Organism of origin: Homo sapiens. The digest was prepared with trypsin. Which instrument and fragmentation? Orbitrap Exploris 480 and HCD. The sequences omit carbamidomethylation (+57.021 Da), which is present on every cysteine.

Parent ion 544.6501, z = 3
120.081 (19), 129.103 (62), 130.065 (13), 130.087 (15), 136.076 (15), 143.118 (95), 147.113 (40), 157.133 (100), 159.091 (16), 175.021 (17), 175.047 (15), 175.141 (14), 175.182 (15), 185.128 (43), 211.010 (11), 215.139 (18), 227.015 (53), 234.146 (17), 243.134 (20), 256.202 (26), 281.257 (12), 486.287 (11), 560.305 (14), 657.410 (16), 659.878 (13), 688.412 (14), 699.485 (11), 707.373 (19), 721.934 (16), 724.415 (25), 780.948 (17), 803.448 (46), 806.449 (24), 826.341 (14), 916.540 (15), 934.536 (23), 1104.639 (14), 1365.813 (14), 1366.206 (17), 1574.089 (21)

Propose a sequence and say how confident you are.
ALELTGLKVFGNEIK
ID confidence: confident

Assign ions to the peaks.
147.113 = y1; 560.305 = y5; 707.373 = y6; 806.449 = y7; 934.536 = y8; 1104.639 = y10; 724.415 = y13²⁺; 780.948 = y14²⁺; 185.128 = b2; 129.103 = y1-H2O; 130.087 = y1-NH3; 157.133 = a2; 120.081 = immonium F

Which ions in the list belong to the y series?
y1, y5, y6, y7, y8, y10, y13 and y14.

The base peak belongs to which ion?
At m/z 157.133 the ion is a2, which denotes the first 2 residues (AL), charge 1+, minus CO.

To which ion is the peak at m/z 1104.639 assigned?
Ion y10 is the peak at m/z 1104.639: the last 10 residues (GLKVFGNEIK), charge 1+.